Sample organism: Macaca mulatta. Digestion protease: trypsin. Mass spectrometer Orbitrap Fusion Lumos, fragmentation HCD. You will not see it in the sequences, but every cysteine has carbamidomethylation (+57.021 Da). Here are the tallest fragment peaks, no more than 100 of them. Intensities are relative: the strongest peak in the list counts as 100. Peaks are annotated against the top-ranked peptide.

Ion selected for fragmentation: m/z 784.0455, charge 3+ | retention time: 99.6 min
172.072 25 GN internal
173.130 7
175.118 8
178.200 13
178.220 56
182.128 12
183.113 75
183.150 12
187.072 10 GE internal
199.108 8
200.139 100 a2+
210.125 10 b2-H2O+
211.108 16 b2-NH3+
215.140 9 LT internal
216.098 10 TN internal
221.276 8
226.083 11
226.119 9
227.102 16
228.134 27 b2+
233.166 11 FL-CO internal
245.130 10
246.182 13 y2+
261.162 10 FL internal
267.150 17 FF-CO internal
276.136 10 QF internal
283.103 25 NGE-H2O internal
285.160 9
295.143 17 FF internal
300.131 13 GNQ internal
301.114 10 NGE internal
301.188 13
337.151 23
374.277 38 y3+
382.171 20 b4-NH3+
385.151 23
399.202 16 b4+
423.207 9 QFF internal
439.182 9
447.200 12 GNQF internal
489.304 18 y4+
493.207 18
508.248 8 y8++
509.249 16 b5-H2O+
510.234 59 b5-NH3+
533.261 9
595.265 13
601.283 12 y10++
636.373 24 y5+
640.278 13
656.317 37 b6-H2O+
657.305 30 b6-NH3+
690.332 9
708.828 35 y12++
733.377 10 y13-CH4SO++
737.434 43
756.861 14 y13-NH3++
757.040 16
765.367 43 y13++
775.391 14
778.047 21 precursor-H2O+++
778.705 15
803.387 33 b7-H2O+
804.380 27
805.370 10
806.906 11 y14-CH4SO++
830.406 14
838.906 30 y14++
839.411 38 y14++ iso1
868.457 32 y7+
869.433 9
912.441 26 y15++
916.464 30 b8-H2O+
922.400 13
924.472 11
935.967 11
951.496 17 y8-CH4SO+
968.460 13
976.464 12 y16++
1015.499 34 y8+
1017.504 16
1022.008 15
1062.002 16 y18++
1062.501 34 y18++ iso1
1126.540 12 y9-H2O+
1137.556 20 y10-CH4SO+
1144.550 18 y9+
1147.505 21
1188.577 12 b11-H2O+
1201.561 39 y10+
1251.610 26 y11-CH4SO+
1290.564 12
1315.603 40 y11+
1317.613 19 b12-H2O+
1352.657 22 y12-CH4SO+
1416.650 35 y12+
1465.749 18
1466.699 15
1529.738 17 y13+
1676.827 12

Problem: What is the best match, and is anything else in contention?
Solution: QVGNQFFLTNGEM[+15.9949]MTFDKVK - 90%; QVGNQFFLTNGEMM[+15.9949]TFDKVK - 10%

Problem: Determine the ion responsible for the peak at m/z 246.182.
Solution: m/z 246.182 is assigned as y2+, that is, the last 2 residues (VK), charge 1+.